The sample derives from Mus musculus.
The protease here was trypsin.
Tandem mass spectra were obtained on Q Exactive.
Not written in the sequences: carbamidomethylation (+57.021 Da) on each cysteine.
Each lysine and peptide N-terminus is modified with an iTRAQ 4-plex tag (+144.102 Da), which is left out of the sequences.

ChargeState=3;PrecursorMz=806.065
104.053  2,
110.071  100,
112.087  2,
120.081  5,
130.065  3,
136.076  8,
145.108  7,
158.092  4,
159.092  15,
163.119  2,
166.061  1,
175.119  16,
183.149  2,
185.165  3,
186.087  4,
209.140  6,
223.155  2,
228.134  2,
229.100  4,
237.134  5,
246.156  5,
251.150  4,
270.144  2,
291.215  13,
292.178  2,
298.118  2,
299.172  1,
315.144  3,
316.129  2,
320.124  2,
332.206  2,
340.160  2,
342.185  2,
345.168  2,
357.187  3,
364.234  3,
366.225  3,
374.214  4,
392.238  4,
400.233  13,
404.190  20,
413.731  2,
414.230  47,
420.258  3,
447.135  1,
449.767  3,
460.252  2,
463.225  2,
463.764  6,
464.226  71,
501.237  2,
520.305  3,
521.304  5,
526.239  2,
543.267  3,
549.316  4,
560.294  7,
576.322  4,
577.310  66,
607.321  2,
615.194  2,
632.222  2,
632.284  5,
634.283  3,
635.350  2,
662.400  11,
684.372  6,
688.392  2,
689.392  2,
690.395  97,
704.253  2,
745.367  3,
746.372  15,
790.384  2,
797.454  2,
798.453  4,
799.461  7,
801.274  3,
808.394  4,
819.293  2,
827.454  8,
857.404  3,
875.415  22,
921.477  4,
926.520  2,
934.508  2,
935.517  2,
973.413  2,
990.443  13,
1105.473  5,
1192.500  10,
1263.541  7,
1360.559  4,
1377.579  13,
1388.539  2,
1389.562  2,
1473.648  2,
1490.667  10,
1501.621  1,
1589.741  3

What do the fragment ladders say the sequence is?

The 3+ precursor ion, m/z 806.065, has neutral mass 2415.173 Da.

With water plus a proton (19.018) as the starting point, the y ladder from the C-terminus reads:
y1 175.119: +156.101 = R
y2 246.156: +71.037 = A
y3 374.214: +128.058 = Q
y4 560.294: +186.080 = W
y5 746.372: +186.078 = W
y6 875.415: +129.043 = E
y7 990.443: +115.028 = D
y8 1105.473: +115.030 = D
y9 1192.500: +87.027 = S
y10 1263.541: +71.041 = A
y11 1377.579: +114.038 = N
y12 1490.667: +113.088 = L/I
y13 1589.741: +99.074 = V
What remains between the final y ion and the whole peptide (MH+)? 826.44 = residues not identified by this step

b series | from N-terminus | start H+ (1.007):
b1 292.178: +291.171 = F with the terminal +144.10
b3 464.226: +172.048 = a mass that would fit D + G
b4 577.310: +113.084 = L/I
b5 690.395: +113.085 = L/I
b6 827.454: +137.059 = H
b7 926.520: +99.066 = V

These singly charged ions give only part of the sequence: F<172.048>LLHVLNASDDEWWQAR. I and L are not distinguished.

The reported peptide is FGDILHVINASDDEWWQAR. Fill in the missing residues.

172.048 = GD (calculated 172.048)
The whole peptide comes to 2415.173 Da, against 2415.173 measured.

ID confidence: confident, 99%
Peak labels:
  110.071 imm H
  690.395 b5
  464.226 b3
  577.310 b4
  414.230 b6^2+
  875.415 y6
  175.119 y1
  159.092 imm W
  746.372 y5
  1377.579 y11
  990.443 y7
  662.400 a5
  1192.500 y9
  1490.667 y12
  827.454 b6
  145.108 cleaved tag
  1263.541 y10
  799.461 a6
  560.294 y4
  209.140 internal HV-28
  463.764 b7^2+
  1105.473 y8
  237.134 internal HV
  246.156 y2
  120.081 imm F
  186.087 internal NA
  251.150 internal LH
  158.092 y1-17
  549.316 a4
  374.214 y3
  1360.559 y11-17
  364.234 internal ILH
  315.144 internal WQ
  857.404 y6-18
  357.187 y3-17
  1589.741 y13
  543.267 y4-17
  520.305 b8^2+
  1473.648 y12-17
  298.118 internal EW-18
  316.129 internal EW
  223.155 internal LH-28
  228.134 internal IN
  292.178 b1
  973.413 y7-17
  926.520 b7
  112.087 imm R-17
  447.135 internal SDDE
  299.172 internal INA